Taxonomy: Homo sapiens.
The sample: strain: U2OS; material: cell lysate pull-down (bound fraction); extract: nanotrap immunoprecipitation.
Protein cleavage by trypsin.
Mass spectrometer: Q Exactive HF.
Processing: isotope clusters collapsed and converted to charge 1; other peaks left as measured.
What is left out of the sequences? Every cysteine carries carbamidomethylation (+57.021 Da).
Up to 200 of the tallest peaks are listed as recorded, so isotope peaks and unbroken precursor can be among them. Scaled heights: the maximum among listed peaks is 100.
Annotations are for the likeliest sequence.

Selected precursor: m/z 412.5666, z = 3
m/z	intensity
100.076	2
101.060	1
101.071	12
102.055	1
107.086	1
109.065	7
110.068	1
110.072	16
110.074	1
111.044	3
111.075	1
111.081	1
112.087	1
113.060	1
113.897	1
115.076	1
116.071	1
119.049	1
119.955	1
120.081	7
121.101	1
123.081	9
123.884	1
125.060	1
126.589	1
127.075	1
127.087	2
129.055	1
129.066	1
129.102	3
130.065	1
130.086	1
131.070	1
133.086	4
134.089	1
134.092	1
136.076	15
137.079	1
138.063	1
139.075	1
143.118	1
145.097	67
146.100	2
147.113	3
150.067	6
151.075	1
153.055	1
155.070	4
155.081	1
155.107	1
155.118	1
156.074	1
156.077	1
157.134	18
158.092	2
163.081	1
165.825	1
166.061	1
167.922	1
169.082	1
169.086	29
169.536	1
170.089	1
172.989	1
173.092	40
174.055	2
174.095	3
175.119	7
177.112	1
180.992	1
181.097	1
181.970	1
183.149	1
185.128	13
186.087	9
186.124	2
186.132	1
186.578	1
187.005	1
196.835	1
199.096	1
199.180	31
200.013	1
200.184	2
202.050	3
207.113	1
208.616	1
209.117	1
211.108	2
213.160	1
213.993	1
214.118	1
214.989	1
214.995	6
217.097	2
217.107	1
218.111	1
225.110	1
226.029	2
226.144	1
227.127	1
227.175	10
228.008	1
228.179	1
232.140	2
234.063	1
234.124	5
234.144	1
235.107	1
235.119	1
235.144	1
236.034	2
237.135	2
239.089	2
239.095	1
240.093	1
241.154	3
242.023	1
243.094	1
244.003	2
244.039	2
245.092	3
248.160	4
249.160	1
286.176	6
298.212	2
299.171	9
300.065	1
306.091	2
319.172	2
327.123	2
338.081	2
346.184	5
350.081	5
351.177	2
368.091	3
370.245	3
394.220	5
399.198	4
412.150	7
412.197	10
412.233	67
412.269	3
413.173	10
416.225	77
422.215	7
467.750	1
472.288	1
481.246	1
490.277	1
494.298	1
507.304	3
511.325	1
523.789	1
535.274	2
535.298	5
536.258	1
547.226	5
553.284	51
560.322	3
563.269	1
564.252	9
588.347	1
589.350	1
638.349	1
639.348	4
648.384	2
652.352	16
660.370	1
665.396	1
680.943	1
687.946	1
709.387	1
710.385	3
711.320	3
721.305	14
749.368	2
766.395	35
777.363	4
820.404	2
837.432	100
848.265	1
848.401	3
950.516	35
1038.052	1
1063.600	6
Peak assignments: 175.119 [y1 +R], 319.172 [y3 +GS], 416.225 [y4 +P], 208.616 [y4^2], 553.284 [y5 +H], 652.352 [y6 +V], 766.395 [y7 +N], 837.432 [y8 +A], 950.516 [y9 +I], 1063.600 [y10 +I], 173.092 [b2 +TA], 286.176 [b3 +I], 158.092 [y1-NH3], 399.198 [y4-NH3], 535.274 [y5-H2O], 536.258 [y5-NH3], 749.368 [y7-NH3], 820.404 [y8-NH3], 523.789 [y10-NH3^2], 155.081 [b2-H2O], 665.396 [b7-H2O], 145.097 [a2], 157.134 [int(AI-CO)], 185.128 [int(AI)], 186.087 [int(AN)], 186.124 [int(NV-CO)], 199.180 [int(II-CO)], 214.118 [int(NV)], 227.175 [int(II)], 235.119 [int(HP)], 237.135 [int(VH)], 298.212 [int(AII)], 299.171 [int(IAN)], 351.177 [int(NVH)], 422.215 [int(ANVH)], 110.072 [H immonium], 112.087 [R-NH3 immonium], 111.075 [H immonium iso1], 146.100 [a2 iso1], 174.095 [b2 iso1], 186.132 [int(AI) iso1], 200.184 [int(II-CO) iso1], 209.117 [y4^2 iso1], 228.179 [int(II) iso1]
Candidate: TAIIANVHPGSR
P(correct): 0.99
Molecular formula: C53H90N18O16; Calculated monoisotopic mass: 1234.6782 Da; Explained intensity: 60%